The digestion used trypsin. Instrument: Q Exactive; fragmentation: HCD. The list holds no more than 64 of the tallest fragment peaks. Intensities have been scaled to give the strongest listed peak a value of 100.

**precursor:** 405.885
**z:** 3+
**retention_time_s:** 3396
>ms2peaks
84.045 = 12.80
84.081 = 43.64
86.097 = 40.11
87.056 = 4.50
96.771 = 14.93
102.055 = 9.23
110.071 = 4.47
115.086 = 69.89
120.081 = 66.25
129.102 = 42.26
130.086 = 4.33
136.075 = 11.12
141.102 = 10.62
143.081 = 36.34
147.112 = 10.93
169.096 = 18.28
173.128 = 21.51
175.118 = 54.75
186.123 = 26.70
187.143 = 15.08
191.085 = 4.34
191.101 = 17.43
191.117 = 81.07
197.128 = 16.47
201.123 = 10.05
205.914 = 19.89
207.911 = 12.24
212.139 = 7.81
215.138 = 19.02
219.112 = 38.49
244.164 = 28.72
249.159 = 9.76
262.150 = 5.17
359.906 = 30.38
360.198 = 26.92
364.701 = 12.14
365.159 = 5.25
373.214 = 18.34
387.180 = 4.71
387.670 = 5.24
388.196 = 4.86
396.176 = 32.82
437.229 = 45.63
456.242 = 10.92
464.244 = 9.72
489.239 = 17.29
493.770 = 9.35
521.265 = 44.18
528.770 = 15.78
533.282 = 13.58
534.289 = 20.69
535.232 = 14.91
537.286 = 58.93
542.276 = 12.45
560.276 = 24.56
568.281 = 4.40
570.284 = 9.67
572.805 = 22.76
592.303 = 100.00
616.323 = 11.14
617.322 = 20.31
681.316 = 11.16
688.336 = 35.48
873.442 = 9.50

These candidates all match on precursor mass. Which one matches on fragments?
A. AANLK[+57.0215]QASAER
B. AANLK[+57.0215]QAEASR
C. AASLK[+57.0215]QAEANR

Candidate C: AASLK[+57.0215]QAEANR.

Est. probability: 0.90
Fragment assignments:
115.086 → a2+
537.286 → y9++
175.118 → y1+
437.229 → y7++
521.265 → b10++
86.097 → immonium L/I
143.081 → b2+
688.336 → y6+
360.198 → y3+
560.276 → y5+
572.805 → y10++
489.239 → y4+
528.770 → y9-NH3++
84.045 → immonium E-H2O
464.244 → b9++
873.442 → y7+
493.770 → y8++
102.055 → immonium E
87.056 → immonium N